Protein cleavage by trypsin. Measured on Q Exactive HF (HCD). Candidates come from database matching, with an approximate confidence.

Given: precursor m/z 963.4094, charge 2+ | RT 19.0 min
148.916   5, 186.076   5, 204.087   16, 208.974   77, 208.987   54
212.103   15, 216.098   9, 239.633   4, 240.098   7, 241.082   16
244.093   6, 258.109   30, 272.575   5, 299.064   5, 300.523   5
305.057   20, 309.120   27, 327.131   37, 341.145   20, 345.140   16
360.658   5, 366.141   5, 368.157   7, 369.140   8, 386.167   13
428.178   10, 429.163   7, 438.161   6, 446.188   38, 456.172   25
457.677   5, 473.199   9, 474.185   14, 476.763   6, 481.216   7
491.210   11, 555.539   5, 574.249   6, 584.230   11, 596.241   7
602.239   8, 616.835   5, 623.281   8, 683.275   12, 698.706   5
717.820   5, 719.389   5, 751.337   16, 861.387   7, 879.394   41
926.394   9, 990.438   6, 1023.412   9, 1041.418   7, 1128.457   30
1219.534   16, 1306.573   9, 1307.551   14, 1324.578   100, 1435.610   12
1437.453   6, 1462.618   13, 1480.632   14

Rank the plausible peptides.
ESQEQPVSDSHQQPNES
Probability correct: 0.95

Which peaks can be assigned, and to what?
446.188  y(4)
574.249  y(5)
926.394  y(8)
1041.418  y(9)
1128.457  y(10)
1324.578  y(12)
345.140  b(3)
474.185  b(4)
602.239  b(5)
1480.632  b(13)
428.178  y(4)-H2O
429.163  y(4)-NH3
1023.412  y(9)-H2O
1306.573  y(12)-H2O
1307.551  y(12)-NH3
1435.610  y(13)-NH3
717.820  y(13)-H2O 2+
327.131  b(3)-H2O
456.172  b(4)-H2O
584.230  b(5)-H2O
1462.618  b(13)-H2O
212.103  int PN
216.098  int SQ
240.098  int QE-H2O
244.093  int NE
258.109  int QE
341.145  int PNE
368.157  int QEQ-H2O
386.167  int QEQ
473.199  int SQEQ
481.216  int SHQQ
623.281  int PVSDSH

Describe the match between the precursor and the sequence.
The error is +0.4 ppm relative to the theoretical m/z of 963.4090.